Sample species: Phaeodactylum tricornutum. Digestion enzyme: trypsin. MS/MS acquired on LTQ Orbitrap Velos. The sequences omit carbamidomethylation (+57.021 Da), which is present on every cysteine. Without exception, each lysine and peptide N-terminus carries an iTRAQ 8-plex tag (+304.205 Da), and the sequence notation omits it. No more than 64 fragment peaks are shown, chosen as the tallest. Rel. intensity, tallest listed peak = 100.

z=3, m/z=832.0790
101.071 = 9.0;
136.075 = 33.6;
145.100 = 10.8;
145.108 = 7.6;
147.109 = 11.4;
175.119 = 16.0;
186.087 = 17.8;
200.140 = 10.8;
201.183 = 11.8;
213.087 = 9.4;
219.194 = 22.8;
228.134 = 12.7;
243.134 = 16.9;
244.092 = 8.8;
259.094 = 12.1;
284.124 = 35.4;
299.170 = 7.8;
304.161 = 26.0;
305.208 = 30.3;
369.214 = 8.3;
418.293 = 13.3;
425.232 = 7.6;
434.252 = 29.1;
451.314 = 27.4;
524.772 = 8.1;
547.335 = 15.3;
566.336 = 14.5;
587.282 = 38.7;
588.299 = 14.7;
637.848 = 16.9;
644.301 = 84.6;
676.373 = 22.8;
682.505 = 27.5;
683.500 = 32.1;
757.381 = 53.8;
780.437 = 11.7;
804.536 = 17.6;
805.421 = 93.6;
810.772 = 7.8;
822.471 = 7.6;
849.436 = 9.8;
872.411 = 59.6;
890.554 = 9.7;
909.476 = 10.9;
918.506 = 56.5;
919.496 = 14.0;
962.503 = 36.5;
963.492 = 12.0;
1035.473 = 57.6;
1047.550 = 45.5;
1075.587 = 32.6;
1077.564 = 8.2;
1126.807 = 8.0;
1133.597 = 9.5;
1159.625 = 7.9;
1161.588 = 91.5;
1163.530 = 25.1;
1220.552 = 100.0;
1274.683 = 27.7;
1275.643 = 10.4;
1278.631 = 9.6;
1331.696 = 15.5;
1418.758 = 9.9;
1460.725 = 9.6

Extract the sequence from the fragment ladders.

The precursor ion at m/z 832.0790 carries charge 3+, so its neutral mass is 2493.215 Da.

Start at 19.018 (water plus a proton) and follow the y series from the C-terminus:
y1 175.119: +156.101 = R
y2 304.161: +129.042 = E
y 587.282: +283.121 = a gap (could be P + W, in either order)
y 644.301: +57.019 = G
y 757.381: +113.080 = L/I
y 872.411: +115.030 = D
y 1035.473: +163.062 = Y
y 1163.530: +128.057 = Q
y 1220.552: +57.022 = G
MH+ minus the last y ion: 1273.67 = unidentified residues

b series, N-terminal residue first, counted from a proton (1.007):
b1 434.252: +433.245 = E with the terminal +304.21
b2 547.335: +113.083 = L/I
b3 676.373: +129.038 = E
b4 805.421: +129.048 = E
b5 918.506: +113.085 = L/I
b6 1047.550: +129.044 = E
b7 1161.588: +114.038 = N
b8 1274.683: +113.095 = L/I
b9 1331.696: +57.013 = G

These steps get as far as ELEELENLGQYDLG[283.121 Da]ER, leaving the gaps open. Read L as L or I.

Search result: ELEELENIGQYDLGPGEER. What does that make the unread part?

Gap 283.121 -> PGE (283.117)
Total: 2493.218 Da calculated, 2493.215 Da from the precursor.

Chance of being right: 0.99
Annotated peaks:
  101.071 imm Q
  136.075 imm Y
  175.119 y1+
  186.087 GQ internal
  200.140 NI-CO internal
  228.134 NI internal
  243.134 LE internal
  244.092 EN internal
  259.094 EE internal
  284.124 PGE internal
  299.170 IGQ internal
  304.161 y2+
  434.252 b1+
  547.335 b2+
  587.282 y5+
  644.301 y6+
  676.373 b3+
  757.381 y7+
  805.421 b4+
  872.411 y8+
  918.506 b5+
  1035.473 y9+
  1047.550 b6+
  1133.597 a7+
  1161.588 b7+
  1163.530 y10+
  1220.552 y11+
  1274.683 b8+
  1331.696 b9+